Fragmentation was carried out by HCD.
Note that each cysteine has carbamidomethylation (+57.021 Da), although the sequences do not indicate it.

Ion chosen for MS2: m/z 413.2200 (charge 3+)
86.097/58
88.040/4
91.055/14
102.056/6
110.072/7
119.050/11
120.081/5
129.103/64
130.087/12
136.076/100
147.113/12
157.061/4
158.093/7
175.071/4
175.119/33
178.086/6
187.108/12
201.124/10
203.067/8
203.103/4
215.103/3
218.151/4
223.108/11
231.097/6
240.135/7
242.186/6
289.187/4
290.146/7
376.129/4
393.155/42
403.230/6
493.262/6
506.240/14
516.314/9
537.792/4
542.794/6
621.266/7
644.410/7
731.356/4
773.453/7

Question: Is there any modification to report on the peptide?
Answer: The answer is no.

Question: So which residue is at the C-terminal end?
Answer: K, that is, lysine.

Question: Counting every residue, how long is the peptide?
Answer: It contains 11 residues.

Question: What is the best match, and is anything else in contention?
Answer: YSDVEKLNAAK
Est. probability: 99%
Next best: none found

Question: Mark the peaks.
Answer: 147.113 is y1 +K; 218.151 is y2 +A; 289.187 is y3 +A; 403.230 is y4 +N; 516.314 is y5 +L; 644.410 is y6 +K; 773.453 is y7 +E; 537.792 is y10(2+) +SDV; 129.103 is y1-H2O; 130.087 is y1-NH3; 201.124 is y2-NH3; 223.108 is a2; 175.071 is int(SD-CO); 187.108 is int(DV-CO); 203.067 is int(SD); 215.103 is int(DV); 242.186 is int(KL); 86.097 is imm(L/I); 88.040 is imm(D); 102.056 is imm(E); 136.076 is imm(Y)

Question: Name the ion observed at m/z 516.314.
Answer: The ion y5 accounts for m/z 516.314: the last 5 residues (LNAAK), charge 1+.

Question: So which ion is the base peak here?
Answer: The signal at m/z 136.076 is annotated imm(Y): the immonium ion of tyrosine.

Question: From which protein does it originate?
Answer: Hemopexin (HPX, P02790), residues 436 to 446.